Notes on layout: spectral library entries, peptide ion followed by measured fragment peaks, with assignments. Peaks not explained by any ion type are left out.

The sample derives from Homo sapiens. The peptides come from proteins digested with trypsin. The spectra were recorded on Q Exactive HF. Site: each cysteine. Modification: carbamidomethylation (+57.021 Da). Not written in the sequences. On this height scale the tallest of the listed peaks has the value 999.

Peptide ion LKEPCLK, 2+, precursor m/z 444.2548
BEGIN PEAKS
102.055; 17 "E immonium"
129.102; 999 "y1-H2O"
130.087; 55 "y1-NH3"
133.043; 27 "C(cam) immonium"
147.113; 84 "y1"
225.160; 14 "b2-NH3"
230.096; 31 "int. PC-CO"
240.134; 54 "int. KE-H2O"
242.186; 60 "b2"
258.091; 96 "int. PC"
258.145; 12 "int. KE"
260.198; 59 "y2"
369.122; 186 "int. EPC-H2O"
371.175; 66 "int. PCL"
371.229; 73 "b3"
379.200; 65 "y6-NH3^2"
387.134; 15 "int. EPC"
387.713; 88 "y6^2"
420.227; 90 "y3"
435.247; 33 "precursor-H2O^2"
435.743; 12 "precursor-NH3^2"
517.280; 391 "y4"
600.315; 11 "a5"
628.312; 292 "b5"
646.322; 173 "y5"
774.417; 85 "y6"
END PEAKS
Estimated confidence: very high

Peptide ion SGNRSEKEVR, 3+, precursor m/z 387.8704
BEGIN PEAKS
102.055; 82 "E immonium"
112.087; 40 "R-NH3 immonium"
117.066; 253 "a2"
145.061; 166 "b2"
158.092; 95 "y1-NH3"
175.119; 457 "y1"
257.160; 50 "y2-NH3"
257.653; 98 "y4-NH3^2"
266.167; 44 "y4^2"
271.151; 26 "int. NR"
274.187; 850 "y2"
321.685; 23 "y5-H2O^2"
358.860; 98 "y9^3"
381.868; 182 "precursor-H2O^3"
385.218; 122 "y3-H2O"
397.190; 30 "b4-H2O"
403.230; 686 "y3"
415.204; 120 "b4"
444.710; 43 "b8^2"
452.252; 104 "y7^2"
500.761; 171 "y8-NH3^2"
502.236; 103 "b5"
509.276; 444 "y8^2"
528.779; 107 "y9-H2O^2"
529.274; 346 "y9-NH3^2"
531.326; 250 "y4"
537.787; 999 "y9^2"
603.283; 237 "a6"
631.278; 274 "b6"
660.359; 41 "y5"
747.396; 50 "y6"
END PEAKS
Estimated confidence: very high

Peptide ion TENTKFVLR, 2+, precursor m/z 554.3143
BEGIN PEAKS
102.056; 106 "E immonium"
120.081; 352 "F immonium"
175.119; 753 "y1"
203.102; 752 "a2"
231.098; 581 "b2"
288.203; 106 "y2"
327.132; 101 "b3-H2O"
387.270; 192 "y3"
439.263; 124 "y7^2"
494.784; 127 "y8-H2O^2"
534.340; 999 "y4"
662.435; 591 "y5"
763.481; 558 "y6"
860.491; 185 "y7-NH3"
877.528; 881 "y7"
END PEAKS
Estimated confidence: very high

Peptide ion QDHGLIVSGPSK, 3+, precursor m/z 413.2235
BEGIN PEAKS
110.072; 393 "H immonium"
129.103; 741 "y1-H2O"
130.086; 253 "y1-NH3"
147.113; 367 "y1"
242.112; 89 "int. SGP"
313.189; 152 "y3-H2O"
331.197; 388 "y3"
388.221; 359 "y4"
421.146; 269 "b4-NH3"
475.252; 999 "y5"
523.261; 160 "a5"
533.244; 142 "b5-H2O"
534.227; 429 "b5-NH3"
551.256; 464 "b5"
556.304; 79 "y6-H2O"
574.320; 390 "y6"
664.340; 120 "b6"
END PEAKS
Estimated confidence: very high

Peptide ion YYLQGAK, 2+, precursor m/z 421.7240
BEGIN PEAKS
101.071; 15 "Q immonium"
129.102; 130 "y1-H2O"
130.086; 37 "y1-NH3"
136.076; 999 "Y immonium"
147.113; 73 "y1"
186.088; 29 "int. QG"
218.150; 33 "y2"
242.149; 44 "int. LQ"
257.124; 30 "int. QGA"
275.171; 167 "y3"
299.139; 252 "a2"
299.172; 42 "int. LQG"
327.133; 32 "b2"
370.206; 13 "int. LQGA"
385.218; 49 "y4-H2O"
386.204; 85 "y4-NH3"
403.230; 51 "y4"
516.314; 247 "y5"
679.377; 143 "y6"
END PEAKS
Estimated confidence: very high